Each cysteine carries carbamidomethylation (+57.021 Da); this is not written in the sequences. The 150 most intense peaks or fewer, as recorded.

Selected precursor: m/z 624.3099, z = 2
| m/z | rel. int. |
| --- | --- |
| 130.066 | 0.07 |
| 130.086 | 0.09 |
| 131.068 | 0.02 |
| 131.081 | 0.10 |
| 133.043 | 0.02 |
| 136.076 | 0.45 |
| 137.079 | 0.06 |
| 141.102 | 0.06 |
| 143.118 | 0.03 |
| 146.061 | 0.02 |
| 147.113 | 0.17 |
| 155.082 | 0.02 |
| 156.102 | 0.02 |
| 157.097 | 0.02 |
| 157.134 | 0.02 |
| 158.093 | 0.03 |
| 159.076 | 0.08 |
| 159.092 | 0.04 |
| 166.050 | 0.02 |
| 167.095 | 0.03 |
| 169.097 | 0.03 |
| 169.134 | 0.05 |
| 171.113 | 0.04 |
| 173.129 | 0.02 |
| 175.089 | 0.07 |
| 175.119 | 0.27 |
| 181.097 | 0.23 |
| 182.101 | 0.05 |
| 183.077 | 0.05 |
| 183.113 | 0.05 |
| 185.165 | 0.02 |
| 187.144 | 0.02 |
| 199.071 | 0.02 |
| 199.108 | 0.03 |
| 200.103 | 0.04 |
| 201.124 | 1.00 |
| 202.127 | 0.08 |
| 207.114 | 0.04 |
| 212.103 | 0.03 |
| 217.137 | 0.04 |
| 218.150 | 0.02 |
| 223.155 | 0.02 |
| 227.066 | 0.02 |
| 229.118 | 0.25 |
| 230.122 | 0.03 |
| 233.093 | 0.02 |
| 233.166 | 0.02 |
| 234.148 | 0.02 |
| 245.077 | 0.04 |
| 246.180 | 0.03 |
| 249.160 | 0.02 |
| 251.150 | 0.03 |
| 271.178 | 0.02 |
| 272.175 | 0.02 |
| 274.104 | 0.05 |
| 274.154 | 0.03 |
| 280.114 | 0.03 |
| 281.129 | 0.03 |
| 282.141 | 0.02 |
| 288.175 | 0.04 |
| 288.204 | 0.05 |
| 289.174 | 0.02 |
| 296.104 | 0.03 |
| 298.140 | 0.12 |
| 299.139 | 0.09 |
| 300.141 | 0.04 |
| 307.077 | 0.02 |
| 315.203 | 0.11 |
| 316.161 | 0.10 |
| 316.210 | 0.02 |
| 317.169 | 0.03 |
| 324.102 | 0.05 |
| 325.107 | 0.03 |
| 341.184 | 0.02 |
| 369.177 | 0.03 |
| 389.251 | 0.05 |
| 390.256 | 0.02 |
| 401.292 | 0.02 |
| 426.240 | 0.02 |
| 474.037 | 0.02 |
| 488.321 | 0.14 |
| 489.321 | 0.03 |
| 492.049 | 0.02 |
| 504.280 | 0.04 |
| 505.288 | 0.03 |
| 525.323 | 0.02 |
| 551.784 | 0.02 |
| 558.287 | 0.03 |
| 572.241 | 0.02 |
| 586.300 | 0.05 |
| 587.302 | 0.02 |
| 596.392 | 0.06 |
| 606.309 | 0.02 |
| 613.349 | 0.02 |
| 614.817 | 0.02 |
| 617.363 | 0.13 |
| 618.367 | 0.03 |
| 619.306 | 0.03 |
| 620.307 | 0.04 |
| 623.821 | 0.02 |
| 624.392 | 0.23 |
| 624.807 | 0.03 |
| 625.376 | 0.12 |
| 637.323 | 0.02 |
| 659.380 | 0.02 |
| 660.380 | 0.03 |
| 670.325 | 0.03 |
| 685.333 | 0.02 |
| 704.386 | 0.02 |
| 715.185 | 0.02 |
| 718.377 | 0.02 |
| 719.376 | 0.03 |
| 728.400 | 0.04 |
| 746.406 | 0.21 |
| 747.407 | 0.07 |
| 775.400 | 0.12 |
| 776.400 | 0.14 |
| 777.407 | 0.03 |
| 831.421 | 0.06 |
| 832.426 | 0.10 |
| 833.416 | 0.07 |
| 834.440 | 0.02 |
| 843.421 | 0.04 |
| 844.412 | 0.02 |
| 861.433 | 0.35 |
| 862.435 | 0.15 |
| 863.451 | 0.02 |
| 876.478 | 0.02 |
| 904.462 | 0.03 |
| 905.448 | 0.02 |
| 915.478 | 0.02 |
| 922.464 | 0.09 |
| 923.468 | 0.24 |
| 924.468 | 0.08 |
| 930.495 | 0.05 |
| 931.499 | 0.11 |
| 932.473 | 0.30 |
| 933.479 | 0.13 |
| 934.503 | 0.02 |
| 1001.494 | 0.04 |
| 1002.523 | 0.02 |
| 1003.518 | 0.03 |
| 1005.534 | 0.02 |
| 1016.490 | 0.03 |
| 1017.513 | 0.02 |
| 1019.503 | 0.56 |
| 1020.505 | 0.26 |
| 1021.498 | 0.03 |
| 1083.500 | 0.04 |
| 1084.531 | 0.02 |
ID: DLSADEESLIR (confident, 99%)
Mods: none | Calculated monoisotopic mass: 1246.6041 Da | Bond coverage: 9 of 10 | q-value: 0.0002 | Residues whose order the peaks leave open: D1-L2
Ion assignments:
201.124 a2
1019.503 y9
861.433 y7
932.473 y8
175.119 y1
1020.505 y9+i
229.118 b2
746.406 y6
862.435 y7+i
488.321 y4
617.363 y5
933.479 y8+i
298.140 b3-H2O
131.081 internal SA-CO
159.076 internal SA
202.127 a2+i
747.407 y6+i
274.104 internal SAD
288.204 y2
1001.494 y9-H2O
843.421 y7-H2O
728.400 y6-H2O
245.077 internal DE
558.287 y10-NH3²⁺
158.093 y1-NH3
618.367 y5+i
489.321 y4+i
369.177 b4-H2O
230.122 b2+i
227.066 internal DE-H2O
844.412 y7-NH3
401.292 y3
271.178 y2-NH3

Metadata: The sample comes from Bombyx mori. The sample: material: whole animal; time: egg, freshly laid (white); stage: egg. The proteins had been digested by trypsin. Instrument: Orbitrap Exploris 480, HCD.